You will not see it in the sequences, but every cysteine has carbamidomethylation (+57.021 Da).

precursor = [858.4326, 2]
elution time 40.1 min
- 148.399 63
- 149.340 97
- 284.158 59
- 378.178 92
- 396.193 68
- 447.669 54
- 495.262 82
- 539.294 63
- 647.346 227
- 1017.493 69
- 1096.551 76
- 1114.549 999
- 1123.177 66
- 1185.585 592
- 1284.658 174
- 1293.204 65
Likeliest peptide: AGTTTVAPSAPDISANSR
Estimated probability: 90%
Elemental formula: C70H118N22O28 | Error: +1.2 ppm | Explained intensity: 72% | Backbone bonds with an ion: 5 of 17 | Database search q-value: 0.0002 | Protein match: Little elongation complex subunit 2 (ICE2, Q659A1) | Protein positions: 437-454 | Protein's organism: Homo sapiens | Neutral mass: 1714.851 Da | Residues the ladder does not order: A1-T5, S9-D12, I13-R18
Assignments: 647.35 (y6), 1017.49 (y10), 1114.55 (y11), 1185.59 (y12), 1284.66 (y13)

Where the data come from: The sample was taken from Homo sapiens. Sample conditions: strain: OSU-CLL; material: cells; treatment: alkyne-tagged analog 19; time: 2 h; extract: click-chemistry biotin azide streptavidin pull-down, tryptic digest. Proteins were digested with trypsin. The measurements used Orbitrap Fusion Lumos as the mass spectrometer and HCD for fragmentation.